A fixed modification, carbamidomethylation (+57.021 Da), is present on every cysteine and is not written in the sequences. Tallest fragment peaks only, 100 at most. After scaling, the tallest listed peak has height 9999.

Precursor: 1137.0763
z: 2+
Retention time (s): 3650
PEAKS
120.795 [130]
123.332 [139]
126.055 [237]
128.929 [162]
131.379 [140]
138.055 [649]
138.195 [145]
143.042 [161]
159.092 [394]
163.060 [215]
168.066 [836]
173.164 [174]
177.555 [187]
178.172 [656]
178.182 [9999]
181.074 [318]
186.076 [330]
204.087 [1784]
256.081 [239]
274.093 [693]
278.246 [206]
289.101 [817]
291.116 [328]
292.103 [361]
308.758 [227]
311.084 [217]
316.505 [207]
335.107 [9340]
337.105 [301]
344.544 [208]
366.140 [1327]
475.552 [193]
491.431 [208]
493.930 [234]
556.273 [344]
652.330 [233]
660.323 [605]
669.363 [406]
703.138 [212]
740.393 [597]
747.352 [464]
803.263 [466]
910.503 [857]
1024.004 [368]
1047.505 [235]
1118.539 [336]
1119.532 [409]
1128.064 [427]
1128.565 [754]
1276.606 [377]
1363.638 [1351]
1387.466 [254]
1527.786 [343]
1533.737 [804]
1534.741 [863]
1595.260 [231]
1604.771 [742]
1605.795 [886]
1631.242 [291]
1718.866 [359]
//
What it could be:
1. QVQEAIAGISSAAQATSPTDEAK: 90%
Mods: none | Chemical formula: C94H157N27O38 | Precursor error: +8.7 ppm | Cleavages seen: 9 of 22 | Protein match: Catenin alpha-2 (Ctnna2, Q61301) | Position in protein: 246-268 | Measured neutral mass: 2272.138 Da | Order not shown by the fragments: Q1-A5, G8-I9, S11-A12, Q14-T16, P18-K23
Fragment matches: b5+ 556.273 | b6-NH3+ 652.330 | y6+ 660.323 | b6+ 669.363 | b7+ 740.393 | y7+ 747.352 | b9+ 910.503 | y10+ 1047.505 | y11+ 1118.539 | precursor-H2O++ 1128.064 | precursor-NH3++ 1128.565 | y13+ 1276.606 | y14+ 1363.638 | y16+ 1533.737 | y16+ M+1 1534.741 | y17+ 1604.771

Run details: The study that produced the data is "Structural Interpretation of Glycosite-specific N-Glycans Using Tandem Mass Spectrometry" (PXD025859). The sample: organism: Mus musculus; material: brain; treatment: fucosidase. Proteolytic enzyme: trypsin. Which instrument and fragmentation? Orbitrap Fusion Lumos and HCD.